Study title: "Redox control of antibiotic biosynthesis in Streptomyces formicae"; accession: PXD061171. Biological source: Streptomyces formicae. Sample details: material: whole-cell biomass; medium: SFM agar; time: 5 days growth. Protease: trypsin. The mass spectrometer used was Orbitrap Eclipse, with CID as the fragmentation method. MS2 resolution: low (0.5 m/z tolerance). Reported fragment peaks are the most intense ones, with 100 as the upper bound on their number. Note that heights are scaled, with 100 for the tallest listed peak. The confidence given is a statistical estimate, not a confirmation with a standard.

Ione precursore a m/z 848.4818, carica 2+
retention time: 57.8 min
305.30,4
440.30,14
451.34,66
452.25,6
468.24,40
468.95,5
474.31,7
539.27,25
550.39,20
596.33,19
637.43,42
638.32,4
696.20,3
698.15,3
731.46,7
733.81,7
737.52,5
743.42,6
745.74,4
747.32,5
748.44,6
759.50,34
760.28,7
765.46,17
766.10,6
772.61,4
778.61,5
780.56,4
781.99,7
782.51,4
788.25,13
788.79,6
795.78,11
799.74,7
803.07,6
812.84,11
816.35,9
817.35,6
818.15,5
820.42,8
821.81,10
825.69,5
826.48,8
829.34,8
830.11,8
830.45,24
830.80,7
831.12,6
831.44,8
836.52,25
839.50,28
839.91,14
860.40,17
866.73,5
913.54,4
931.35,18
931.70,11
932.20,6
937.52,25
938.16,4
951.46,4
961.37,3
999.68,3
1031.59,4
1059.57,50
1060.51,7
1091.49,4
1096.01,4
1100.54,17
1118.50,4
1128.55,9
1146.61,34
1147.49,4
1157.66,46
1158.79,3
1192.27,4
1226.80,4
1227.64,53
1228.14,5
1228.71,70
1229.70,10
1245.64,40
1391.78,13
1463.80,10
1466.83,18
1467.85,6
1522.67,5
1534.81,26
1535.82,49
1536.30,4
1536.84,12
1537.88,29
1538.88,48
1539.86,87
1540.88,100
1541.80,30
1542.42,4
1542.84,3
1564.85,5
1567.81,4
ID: [+304.2071]-YAGYTAQSVK[+304.2071]
Match probability: 99%
Modified residues: a TMTpro tag on the N-terminus and a TMTpro tag on K10 | Precursor mass error: +0.1 ppm | Explained intensity: 49% | Bonds covered: 9 of 9 | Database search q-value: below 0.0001 | Protein match: Calcium-binding protein (KY5_3621c, A0A291QAC4) | Precursor neutral mass: 1694.949 Da | Stretches of unproven order: none
Fragment assignments: a1 at 440.30; y1 at 451.34; y1 13C at 452.25; b1 at 468.24; b2 at 539.27; y2 at 550.39; b3 at 596.33; y3 at 637.43; y3 13C at 638.32; a4 at 731.46; y4-17 at 748.44; b4 at 759.50; y4 at 765.46; y5 at 836.52; precursor-18^2 at 839.50; b5 at 860.40; b6-18 at 913.54; b6 at 931.35; y6 at 937.52; a7 at 1031.59; b7 at 1059.57; b7 13C at 1060.51; y7 at 1100.54; b8-18 at 1128.55; b8 at 1146.61; b8 13C at 1147.49; y8 at 1157.66; y8 13C at 1158.79; b9-18 at 1227.64; y9 at 1228.71; y9 13C at 1229.70; b9 at 1245.64